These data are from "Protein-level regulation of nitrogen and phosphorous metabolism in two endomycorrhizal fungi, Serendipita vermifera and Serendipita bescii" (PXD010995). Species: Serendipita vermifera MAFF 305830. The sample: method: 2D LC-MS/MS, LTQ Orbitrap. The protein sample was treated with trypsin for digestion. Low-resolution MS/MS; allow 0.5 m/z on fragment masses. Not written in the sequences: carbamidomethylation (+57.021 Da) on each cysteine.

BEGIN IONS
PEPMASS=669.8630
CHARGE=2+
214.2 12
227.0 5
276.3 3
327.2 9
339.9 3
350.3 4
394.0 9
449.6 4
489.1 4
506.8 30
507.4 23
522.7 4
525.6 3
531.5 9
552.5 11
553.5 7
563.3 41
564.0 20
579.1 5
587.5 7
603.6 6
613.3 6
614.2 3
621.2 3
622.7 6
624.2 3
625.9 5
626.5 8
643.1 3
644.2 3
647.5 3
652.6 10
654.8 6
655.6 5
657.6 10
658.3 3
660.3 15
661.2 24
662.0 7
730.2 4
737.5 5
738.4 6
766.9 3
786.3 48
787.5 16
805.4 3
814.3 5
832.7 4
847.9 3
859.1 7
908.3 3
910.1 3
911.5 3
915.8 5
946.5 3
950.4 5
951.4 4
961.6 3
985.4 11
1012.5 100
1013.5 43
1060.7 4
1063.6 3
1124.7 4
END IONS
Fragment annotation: b2 = 214.2, y2 = 276.3, b3 = 327.2, y6^2+ = 394.0, y8^2+ = 506.8, y4 = 552.5, y9^2+ = 563.3, p-H2O^2+ = 661.2, y6 = 786.3, b8 = 950.4, y8 = 1012.5, y8 iso1 = 1013.5, b9 = 1063.6
Call: VNLPEPHYLTR
P(correct): 0.99
Modifications: none
Chemical formula: C61H95N17O17
Calculated monoisotopic mass: 1337.7092 Da
Error: +1.7 ppm
Backbone bonds with an ion: 6 of 10
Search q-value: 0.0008
Source protein: Tyrosinase copper-binding domain-containing protein (M408DRAFT_291746, A0A0C3ASP0)
Location: 223-233
Organism: Serendipita vermifera